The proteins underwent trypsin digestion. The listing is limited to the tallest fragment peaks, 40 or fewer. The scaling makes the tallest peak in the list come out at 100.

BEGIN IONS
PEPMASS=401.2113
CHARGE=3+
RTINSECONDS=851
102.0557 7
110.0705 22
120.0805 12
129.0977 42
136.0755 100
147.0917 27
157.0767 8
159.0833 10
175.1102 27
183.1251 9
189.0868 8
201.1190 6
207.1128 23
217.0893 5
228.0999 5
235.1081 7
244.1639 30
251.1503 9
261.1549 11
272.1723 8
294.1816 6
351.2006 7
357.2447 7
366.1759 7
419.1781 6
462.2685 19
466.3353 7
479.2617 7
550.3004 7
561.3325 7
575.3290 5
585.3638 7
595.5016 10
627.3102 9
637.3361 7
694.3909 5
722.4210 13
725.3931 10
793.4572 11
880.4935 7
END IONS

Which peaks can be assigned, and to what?
y2 +PK at 244.1639, y3 +L at 357.2447, y6 +N(+0.98)LH at 722.4210, y7 +A at 793.4572, y8 +S at 880.4935, b2 +YA at 235.1081, a2 at 207.1128, int. LH at 251.1503, int. N(+0.98)LH at 366.1759, int. N(+0.98)LHL at 479.2617, H immonium at 110.0705, Y immonium at 136.0755

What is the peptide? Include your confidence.
1) YASSAN(+0.98)LHLPK - very likely

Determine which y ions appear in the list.
y2, y3, y6, y7 and y8.

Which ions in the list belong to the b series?
b2.

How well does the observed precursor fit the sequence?
Since the calculated m/z is 401.2119, the error works out to -1.5 ppm.

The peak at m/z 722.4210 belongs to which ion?
At m/z 722.4210: y6, corresponding to the last 6 residues (NLHLPK), charge 1+.